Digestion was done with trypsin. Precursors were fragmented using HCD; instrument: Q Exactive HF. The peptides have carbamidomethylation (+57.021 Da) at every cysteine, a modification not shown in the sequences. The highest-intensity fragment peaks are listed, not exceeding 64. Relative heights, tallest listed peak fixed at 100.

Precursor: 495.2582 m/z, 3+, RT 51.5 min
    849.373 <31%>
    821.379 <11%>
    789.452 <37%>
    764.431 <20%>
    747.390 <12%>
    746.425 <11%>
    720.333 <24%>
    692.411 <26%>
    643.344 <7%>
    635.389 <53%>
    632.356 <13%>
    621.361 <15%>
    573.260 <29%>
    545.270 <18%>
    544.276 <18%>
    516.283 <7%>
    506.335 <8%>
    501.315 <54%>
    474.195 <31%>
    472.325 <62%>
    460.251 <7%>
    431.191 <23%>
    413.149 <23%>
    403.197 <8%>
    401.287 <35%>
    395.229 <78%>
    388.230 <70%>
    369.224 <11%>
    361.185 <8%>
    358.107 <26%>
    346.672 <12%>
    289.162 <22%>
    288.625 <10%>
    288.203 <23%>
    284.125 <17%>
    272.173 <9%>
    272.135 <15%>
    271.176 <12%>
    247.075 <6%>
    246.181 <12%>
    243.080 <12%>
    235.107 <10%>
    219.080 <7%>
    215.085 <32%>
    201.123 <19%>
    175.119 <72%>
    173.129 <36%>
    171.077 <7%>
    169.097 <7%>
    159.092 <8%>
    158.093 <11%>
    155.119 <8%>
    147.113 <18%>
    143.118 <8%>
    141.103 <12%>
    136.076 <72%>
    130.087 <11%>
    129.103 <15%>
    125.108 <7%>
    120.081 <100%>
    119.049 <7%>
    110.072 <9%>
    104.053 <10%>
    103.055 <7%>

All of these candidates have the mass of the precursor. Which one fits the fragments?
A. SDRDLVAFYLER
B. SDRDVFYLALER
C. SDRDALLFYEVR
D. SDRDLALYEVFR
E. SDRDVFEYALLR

Selected: E, SDRDVFEYALLR.

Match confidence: 0.99
Fragment assignments: {"immonium F": 120.08, "immonium Y": 136.08, "y1-NH3": 158.09, "y1": 175.12, "int. YA": 235.11, "y2-NH3": 271.18, "int. DR": 272.14, "y2": 288.20, "y3": 401.29, "y4": 472.33, "b4": 474.20, "a5": 545.27, "b5": 573.26, "y5": 635.39, "b6": 720.33, "y6-H2O": 746.43, "y6": 764.43, "a7": 821.38, "b7": 849.37}